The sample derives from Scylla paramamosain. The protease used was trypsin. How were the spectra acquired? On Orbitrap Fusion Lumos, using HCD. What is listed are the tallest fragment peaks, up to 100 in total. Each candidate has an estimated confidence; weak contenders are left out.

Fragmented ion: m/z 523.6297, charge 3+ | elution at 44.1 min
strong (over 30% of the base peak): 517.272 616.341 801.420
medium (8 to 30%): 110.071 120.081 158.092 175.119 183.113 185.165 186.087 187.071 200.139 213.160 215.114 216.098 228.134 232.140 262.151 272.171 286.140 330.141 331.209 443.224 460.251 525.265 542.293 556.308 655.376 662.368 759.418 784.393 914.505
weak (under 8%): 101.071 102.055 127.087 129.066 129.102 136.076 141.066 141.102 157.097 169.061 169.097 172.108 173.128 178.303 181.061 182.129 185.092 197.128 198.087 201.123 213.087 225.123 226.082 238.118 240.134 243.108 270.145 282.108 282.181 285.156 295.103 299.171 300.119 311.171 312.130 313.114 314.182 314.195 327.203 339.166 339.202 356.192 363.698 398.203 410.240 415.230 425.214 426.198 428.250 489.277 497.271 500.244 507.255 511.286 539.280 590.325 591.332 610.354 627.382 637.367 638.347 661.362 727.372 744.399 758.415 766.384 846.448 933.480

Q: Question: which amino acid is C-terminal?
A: R, arginine.

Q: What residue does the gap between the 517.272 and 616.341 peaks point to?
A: Subtraction gives 99.069, which matches the residue mass of valine (V) (99.068).

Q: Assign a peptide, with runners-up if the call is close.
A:
#1 VLSQNIIGQVGEVGR | very high, 99%

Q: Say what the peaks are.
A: 175.119 is y1, 232.140 is y2, 331.209 is y3, 460.251 is y4, 517.272 is y5, 616.341 is y6, 744.399 is y7, 801.420 is y8, 914.505 is y9, 213.160 is b2, 428.250 is b4, 542.293 is b5, 655.376 is b6, 158.092 is y1-17, 215.114 is y2-17, 314.182 is y3-17, 443.224 is y4-17, 500.244 is y5-17, 727.372 is y7-17, 363.698 is y7-18^2+, 784.393 is y8-17, 282.181 is b3-18, 410.240 is b4-18, 525.265 is b5-17, 637.367 is b6-18, 638.347 is b6-17, 185.165 is a2, 627.382 is a6, 129.102 is internal-VG-28, 157.097 is internal-VG, 169.061 is internal-GE-18, 173.128 is internal-LS-28, 183.113 is internal-LS-18, 186.087 is internal-GQ, 187.071 is internal-GE, 198.087 is internal-SQ-18, 200.139 is internal-NI-28, 201.123 is internal-LS, 216.098 is internal-SQ, 228.134 is internal-NI, 243.108 is internal-QN, 285.156 is internal-GQV, 286.140 is internal-VGE, 299.171 is internal-IGQ, 312.130 is internal-SQN-18, 330.141 is internal-SQN, 356.192 is internal-QNI, 101.071 is Imm-Q, 102.055 is Imm-E

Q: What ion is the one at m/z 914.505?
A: That peak, m/z 914.505, is y9: the last 9 residues (IGQVGEVGR), charge 1+.

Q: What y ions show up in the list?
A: y1, y2, y3, y4, y5, y6, y7, y8 and y9.